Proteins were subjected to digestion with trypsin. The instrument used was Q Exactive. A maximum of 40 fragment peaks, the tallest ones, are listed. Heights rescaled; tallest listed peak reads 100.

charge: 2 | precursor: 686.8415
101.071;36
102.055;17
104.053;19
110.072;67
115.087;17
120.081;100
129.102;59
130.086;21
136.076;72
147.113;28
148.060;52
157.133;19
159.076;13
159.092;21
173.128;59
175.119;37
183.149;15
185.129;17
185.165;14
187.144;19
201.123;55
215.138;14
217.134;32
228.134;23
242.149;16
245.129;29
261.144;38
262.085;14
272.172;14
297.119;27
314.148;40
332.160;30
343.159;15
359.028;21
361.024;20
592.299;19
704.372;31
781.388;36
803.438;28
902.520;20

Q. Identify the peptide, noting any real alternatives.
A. INDKYFPFSIE
Chance of being right: 0.99

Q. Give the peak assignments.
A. imm. E = 102.06, imm. F = 120.08, imm. Y = 136.08, y1+ = 148.06, b2+ = 228.13, y2+ = 261.14, internal PFS-H2O = 314.15, internal PFS = 332.16, b3+ = 343.16, y5+ = 592.30, b6+ = 781.39